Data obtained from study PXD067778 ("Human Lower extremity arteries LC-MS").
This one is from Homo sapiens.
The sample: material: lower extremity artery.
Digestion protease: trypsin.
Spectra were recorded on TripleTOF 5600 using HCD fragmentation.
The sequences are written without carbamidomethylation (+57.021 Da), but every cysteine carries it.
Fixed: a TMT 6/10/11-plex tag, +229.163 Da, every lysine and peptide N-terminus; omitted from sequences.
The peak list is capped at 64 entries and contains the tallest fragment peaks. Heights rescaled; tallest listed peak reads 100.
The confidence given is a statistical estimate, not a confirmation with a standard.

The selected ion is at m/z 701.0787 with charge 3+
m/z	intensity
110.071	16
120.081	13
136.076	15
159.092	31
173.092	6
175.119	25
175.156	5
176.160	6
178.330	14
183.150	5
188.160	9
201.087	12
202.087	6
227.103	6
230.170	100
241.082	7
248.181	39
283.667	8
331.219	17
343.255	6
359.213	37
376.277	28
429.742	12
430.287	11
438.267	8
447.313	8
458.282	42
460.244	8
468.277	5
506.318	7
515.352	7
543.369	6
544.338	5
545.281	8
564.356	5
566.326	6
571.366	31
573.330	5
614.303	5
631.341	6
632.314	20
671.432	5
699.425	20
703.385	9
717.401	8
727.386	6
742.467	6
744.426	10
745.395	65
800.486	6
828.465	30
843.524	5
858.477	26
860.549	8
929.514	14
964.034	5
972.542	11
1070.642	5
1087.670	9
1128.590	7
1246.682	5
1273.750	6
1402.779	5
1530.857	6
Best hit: EVIQEWNLTNIKR, 99%
Theoretical neutral mass: 2100.2097 Da
Explained intensity: 47%
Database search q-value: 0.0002
From protein: Talin-1 (TLN1, Q9Y490)
Protein positions: 346-358
Fragment annotation: 159.092 = immonium W, 175.119 = y1, 230.170 = intact tag, 331.219 = a1, 359.213 = b1, 430.287 = a2, 458.282 = b2, 515.352 = y2-NH3, 543.369 = a3, 544.338 = y7^2+, 571.366 = b3, 671.432 = a4, 699.425 = b4, 742.467 = y4-NH3, 828.465 = b5, 843.524 = y5-NH3, 860.549 = y5, 1070.642 = y7-NH3, 1087.670 = y7, 1128.590 = b7, 1273.750 = y8, 1402.779 = y9, 1530.857 = y10